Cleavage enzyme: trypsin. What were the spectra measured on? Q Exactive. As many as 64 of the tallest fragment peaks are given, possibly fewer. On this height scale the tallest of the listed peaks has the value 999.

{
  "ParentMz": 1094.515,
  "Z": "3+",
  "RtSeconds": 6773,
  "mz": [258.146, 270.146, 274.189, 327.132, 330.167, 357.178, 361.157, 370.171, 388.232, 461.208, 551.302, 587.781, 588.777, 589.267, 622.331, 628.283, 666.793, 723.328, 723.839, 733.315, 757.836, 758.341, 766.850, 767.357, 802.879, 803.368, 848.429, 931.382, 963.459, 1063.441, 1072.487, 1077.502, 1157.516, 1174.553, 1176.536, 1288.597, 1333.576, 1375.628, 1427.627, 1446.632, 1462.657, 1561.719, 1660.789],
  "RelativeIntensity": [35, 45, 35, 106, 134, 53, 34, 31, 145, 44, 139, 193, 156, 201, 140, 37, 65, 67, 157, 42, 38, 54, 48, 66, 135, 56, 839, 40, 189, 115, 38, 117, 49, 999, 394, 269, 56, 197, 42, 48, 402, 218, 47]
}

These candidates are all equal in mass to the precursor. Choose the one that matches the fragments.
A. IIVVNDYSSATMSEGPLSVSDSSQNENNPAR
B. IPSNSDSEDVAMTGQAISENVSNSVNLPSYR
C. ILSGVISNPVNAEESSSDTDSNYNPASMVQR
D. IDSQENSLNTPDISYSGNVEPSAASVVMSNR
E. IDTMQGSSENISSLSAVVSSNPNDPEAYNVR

Choice E, IDTMQGSSENISSLSAVVSSNPNDPEAYNVR.

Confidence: firm, 99%
Fragment annotation: 258.146 internal-SAV | 274.189 y2 | 327.132 internal-PND | 330.167 b3 | 357.178 internal-ENI | 361.157 internal-TMQ | 388.232 y3 | 461.208 b4 | 551.302 y4 | 587.781 y10^2 | 589.267 b5 | 622.331 y5 | 628.283 b6-H2O | 723.328 y13-NH3^2 | 733.315 b7 | 848.429 y7 | 931.382 b9-H2O | 963.459 y8 | 1063.441 b10 | 1077.502 y9 | 1157.516 y10-NH3 | 1174.553 y10 | 1176.536 b11 | 1288.597 y11 | 1333.576 b13-NH3 | 1375.628 y12 | 1462.657 y13 | 1561.719 y14 | 1660.789 y15